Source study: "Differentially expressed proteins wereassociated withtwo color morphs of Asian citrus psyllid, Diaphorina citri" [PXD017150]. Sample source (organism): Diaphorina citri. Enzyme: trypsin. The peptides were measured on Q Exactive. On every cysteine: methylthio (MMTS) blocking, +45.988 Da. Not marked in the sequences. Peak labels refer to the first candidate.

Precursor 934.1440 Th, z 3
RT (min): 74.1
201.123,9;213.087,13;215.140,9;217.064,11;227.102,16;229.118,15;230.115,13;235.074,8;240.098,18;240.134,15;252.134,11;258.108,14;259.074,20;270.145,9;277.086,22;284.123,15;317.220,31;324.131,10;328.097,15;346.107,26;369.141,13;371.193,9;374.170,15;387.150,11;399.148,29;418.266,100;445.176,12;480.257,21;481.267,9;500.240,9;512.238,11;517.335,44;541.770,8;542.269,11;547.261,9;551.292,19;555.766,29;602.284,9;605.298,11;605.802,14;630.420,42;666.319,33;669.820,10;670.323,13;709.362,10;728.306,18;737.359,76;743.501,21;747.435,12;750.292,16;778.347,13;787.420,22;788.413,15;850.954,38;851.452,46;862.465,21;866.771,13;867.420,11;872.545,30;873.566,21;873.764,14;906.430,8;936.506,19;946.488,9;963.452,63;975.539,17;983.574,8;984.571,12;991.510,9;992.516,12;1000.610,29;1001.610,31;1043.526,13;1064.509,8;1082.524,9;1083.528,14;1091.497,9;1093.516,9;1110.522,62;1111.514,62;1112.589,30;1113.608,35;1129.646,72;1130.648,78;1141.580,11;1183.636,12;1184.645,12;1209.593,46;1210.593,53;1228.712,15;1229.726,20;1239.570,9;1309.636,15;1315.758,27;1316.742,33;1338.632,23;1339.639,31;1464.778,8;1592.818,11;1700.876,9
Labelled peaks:
- 317.220: y3+
- 418.266: y4+
- 517.335: y5+
- 630.420: y6+
- 743.501: y7+
- 872.545: y8+
- 1000.610: y9+
- 1129.646: y10+
- 1228.712: y11+
- 1315.758: y12+
- 230.115: b3+
- 480.257: b5+
- 551.292: b6+
- 666.319: b7+
- 737.359: b8+
- 963.452: b10+
- 1110.522: b11+
- 555.766: b11++
- 1209.593: b12+
- 605.298: b12++
- 1338.632: b13+
- 669.820: b13++
- 201.123: y4-NH3++
- 983.574: y9-NH3+
- 787.420: y14-H2O++
- 709.362: a8+
- 1082.524: a11+
- 258.108: int ADA
- 284.123: int DAP
- 324.131: int HAD
- 369.141: int EQE-H2O
- 371.193: int QEI
- 374.170: int PEF
- 387.150: int EQE
- 602.284: int PEFVE
- 605.802: b12++ iso1
- 670.323: b13++ iso1
- 1001.610: y9+ iso1
- 1130.648: y10+ iso1
- 1210.593: b12+ iso1
- 1229.726: y11+ iso1
- 1339.639: b13+ iso1
Rank 1: SAAIHADAPEFVEM[+15.9949]SVEQEILVTGIK - 99%
Modifications: oxidation on M14; Elemental formula: C123H198N30O42S; Calculated monoisotopic mass: 2799.4001 Da; Precursor mass error: +3.6 ppm; From protein: H(+)-transporting two-sector ATPase (LOC103506594, A0A1S3CWJ4); Protein positions: 156-181; Species: Diaphorina citri; Neutral mass: 2799.410 Da